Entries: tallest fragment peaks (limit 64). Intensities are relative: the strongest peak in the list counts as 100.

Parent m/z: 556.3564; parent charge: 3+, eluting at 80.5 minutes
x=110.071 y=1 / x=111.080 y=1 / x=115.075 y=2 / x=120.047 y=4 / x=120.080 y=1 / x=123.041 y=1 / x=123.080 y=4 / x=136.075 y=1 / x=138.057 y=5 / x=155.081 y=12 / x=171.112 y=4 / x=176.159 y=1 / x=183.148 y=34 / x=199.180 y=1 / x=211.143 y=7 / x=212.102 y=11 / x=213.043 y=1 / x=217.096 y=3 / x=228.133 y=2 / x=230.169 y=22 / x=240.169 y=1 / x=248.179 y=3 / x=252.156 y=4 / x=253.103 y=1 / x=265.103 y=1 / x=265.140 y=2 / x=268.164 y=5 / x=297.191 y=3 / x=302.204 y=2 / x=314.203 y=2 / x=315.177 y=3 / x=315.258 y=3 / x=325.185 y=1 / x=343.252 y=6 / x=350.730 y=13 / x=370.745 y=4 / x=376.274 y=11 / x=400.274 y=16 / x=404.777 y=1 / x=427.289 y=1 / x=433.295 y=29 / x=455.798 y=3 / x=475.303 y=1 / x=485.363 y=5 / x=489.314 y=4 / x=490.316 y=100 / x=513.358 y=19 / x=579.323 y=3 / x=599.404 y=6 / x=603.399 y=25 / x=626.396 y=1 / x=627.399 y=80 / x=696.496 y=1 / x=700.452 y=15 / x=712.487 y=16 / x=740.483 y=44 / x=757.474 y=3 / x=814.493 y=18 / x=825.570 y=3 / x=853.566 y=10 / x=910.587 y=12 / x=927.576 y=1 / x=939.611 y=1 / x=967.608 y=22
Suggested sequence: [TMT6plex]-LGINLLGGPLGGK[TMT6plex] [almost certain, 99%]
Modified residues: a TMT 6/10/11-plex tag on the N-terminus and a TMT 6/10/11-plex tag on K13 | Molecular formula: C71[13C]8H137N17[15N]2O19 | Monoisotopic mass: 1666.0547 Da | Mass error: -4.4 ppm | Intensity explained: 89% | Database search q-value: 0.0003 | Organism: Mus musculus
Annotation: [(490.316, "y3"), (627.399, "b4"), (740.483, "b5"), (183.148, "internal PL-CO"), (433.295, "y2"), (603.399, "y4"), (967.608, "b8"), (230.169, "tag ion"), (513.358, "b3"), (814.493, "y7"), (400.274, "b2"), (712.487, "a5"), (700.452, "y5"), (350.730, "y5²⁺"), (155.081, "internal GP"), (910.587, "b7"), (212.102, "internal GGP"), (376.274, "y1"), (853.566, "b6"), (211.143, "internal PL"), (343.252, "b1"), (599.404, "a4"), (268.164, "internal GPL"), (485.363, "a3"), (171.112, "internal GI"), (757.474, "y6"), (825.570, "a6"), (315.258, "a1"), (228.133, "internal IN"), (302.204, "y4²⁺"), (325.185, "internal LGGP"), (939.611, "a8"), (927.576, "y8")]

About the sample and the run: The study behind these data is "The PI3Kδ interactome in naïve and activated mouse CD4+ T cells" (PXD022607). The sample was prepared from Mus musculus. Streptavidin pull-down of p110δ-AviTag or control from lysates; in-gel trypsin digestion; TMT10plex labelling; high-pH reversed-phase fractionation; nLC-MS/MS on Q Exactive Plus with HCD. Protein digestion was performed with trypsin. Mass spectrometer Q Exactive Plus, fragmentation HCD.